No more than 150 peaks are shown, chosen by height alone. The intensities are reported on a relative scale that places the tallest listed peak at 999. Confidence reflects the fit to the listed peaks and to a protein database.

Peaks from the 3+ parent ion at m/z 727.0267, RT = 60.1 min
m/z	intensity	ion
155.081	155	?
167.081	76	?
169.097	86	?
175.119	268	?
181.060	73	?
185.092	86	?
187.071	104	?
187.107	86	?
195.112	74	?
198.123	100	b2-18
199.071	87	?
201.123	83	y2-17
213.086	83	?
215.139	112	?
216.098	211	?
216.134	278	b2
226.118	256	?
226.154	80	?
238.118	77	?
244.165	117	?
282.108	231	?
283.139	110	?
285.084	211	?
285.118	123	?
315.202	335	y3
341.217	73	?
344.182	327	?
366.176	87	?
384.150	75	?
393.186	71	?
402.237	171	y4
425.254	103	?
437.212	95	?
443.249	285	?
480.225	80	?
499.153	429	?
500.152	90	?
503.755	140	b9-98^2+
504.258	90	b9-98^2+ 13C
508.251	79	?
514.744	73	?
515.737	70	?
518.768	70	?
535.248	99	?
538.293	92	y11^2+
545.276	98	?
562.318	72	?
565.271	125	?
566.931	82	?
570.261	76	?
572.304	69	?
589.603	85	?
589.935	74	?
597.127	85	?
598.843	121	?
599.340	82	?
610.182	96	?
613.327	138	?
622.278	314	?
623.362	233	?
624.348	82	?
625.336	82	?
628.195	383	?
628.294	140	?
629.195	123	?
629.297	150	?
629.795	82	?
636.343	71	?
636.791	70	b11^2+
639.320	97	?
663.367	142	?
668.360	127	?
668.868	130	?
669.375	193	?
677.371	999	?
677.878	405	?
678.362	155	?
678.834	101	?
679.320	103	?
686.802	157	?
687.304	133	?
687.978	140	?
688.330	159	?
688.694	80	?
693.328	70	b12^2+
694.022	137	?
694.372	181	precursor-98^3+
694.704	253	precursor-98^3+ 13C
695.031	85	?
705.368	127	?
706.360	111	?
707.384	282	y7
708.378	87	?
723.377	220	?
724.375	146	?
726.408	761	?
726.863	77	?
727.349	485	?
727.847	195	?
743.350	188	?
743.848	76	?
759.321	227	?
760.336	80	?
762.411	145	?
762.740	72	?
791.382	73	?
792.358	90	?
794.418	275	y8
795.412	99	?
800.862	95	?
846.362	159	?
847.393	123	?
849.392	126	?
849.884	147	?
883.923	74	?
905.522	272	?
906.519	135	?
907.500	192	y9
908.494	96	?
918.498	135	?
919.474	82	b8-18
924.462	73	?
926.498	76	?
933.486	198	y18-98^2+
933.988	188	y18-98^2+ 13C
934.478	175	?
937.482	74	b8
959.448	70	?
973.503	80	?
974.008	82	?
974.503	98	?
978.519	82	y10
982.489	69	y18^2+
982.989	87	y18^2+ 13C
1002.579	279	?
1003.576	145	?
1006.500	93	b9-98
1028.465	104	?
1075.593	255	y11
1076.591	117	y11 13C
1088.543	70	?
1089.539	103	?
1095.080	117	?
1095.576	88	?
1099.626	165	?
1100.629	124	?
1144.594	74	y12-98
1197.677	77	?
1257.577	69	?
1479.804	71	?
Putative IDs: {"SKSQQQLHS[Phospho]PALSPAHSPAK": "65%", "SKS[Phospho]QQQLHSPALSPAHSPAK": "20%"}
Too few site-determining ions to place the modification firmly.

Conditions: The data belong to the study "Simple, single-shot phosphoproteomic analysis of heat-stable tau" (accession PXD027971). The study's record names Macaca mulatta and Rattus norvegicus. Conditions of this sample: material: dorsolateral prefrontal cortex; time: 25.3 years of age; age group: aged; extract: heat-stable fraction, TiO2 phosphopeptide enrichment. The digest was prepared with trypsin. What were the spectra measured on? Q Exactive.